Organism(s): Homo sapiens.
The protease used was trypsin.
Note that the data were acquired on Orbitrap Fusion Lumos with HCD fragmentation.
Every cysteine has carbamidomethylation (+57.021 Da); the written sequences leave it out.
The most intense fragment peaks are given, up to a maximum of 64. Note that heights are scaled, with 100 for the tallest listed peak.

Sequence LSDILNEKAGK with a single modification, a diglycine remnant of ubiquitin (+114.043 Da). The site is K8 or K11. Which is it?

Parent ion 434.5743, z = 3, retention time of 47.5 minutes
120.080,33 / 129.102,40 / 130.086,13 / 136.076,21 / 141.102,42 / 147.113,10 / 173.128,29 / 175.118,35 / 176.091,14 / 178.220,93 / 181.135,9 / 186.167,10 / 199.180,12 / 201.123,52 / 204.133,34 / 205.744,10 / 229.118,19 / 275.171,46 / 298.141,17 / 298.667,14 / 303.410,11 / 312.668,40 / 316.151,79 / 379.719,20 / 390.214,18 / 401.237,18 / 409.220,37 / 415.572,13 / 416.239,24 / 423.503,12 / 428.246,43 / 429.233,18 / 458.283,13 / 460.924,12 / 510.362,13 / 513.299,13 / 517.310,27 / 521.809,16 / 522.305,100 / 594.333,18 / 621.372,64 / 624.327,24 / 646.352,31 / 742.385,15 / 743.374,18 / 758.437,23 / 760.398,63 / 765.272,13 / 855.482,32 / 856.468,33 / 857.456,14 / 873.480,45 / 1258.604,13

Modified at K8: LSDILNEK[GG]AGK. The assignment to K8 agrees with y1 at 147.113, y2 at 204.133 and y3 at 275.171, while the assignment to K11 does not.

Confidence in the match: 0.99
Fragment assignments: y1 147.113, y2 204.133, y3 275.171, y4 517.310, y5 646.352, y6 760.398, y7 873.480, b2 201.123, b3 316.151, b4 429.233, y1-H2O 129.102, y1-NH3 130.086, y6-H2O 742.385, y6-NH3 743.374, b3-H2O 298.141, a2 173.128, a4 401.237, internal DI 229.118